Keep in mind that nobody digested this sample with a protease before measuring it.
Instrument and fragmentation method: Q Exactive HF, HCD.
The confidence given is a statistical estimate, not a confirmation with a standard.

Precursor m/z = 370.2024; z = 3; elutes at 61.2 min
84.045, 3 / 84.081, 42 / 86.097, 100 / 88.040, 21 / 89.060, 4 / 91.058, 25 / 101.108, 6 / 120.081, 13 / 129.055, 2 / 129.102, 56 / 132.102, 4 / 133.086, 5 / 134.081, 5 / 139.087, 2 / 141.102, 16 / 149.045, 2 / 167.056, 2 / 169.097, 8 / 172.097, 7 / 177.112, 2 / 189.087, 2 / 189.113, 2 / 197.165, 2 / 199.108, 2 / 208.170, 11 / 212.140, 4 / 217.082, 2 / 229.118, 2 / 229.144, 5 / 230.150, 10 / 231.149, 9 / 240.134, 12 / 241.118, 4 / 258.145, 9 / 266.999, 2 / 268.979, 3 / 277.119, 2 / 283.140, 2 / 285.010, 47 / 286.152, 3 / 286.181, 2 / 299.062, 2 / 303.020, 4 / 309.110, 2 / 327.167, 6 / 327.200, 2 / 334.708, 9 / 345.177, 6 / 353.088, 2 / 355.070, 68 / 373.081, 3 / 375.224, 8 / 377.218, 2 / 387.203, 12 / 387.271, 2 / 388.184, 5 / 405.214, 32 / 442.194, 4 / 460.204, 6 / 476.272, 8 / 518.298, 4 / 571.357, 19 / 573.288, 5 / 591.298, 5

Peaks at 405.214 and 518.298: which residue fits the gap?
Here the gap is 113.084, a match for leucine or isoleucine (L/I) with its residue mass of 113.084.

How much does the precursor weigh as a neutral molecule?
The calculation (m/z − 1.00728) × 3 returns 1107.585 Da.

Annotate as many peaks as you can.
y1 132.102
y3 375.224
y4 476.272
y5 591.298
b2 258.145
b3 405.214
b4 518.298
y2-H2O 229.118
y5-H2O 573.288
b2-H2O 240.134
b2-NH3 241.118
b3-H2O 387.203
b3-NH3 388.184
a1 101.108
a2 230.150
a3 377.218
internal DTK-H2O 327.167
internal DTK 345.177
internal DTKD 460.204
imm(E-H2O) 84.045
imm(K-NH3) 84.081
imm(L/I) 86.097
imm(D) 88.040
imm(F) 120.081

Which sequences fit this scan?
KEFLDTKDL
P(correct): 99%

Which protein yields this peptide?
Inactive phospholipase C-like protein 2 (PLCL2, Q9UPR0), residues 355 to 363.

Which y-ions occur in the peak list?
y1, y3, y4 and y5.

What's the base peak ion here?
Peak at m/z 86.097, assigned imm(L/I): the immonium ion of leucine or isoleucine.

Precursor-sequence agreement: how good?
Against the calculated m/z of 370.2010, the error is +3.8 ppm.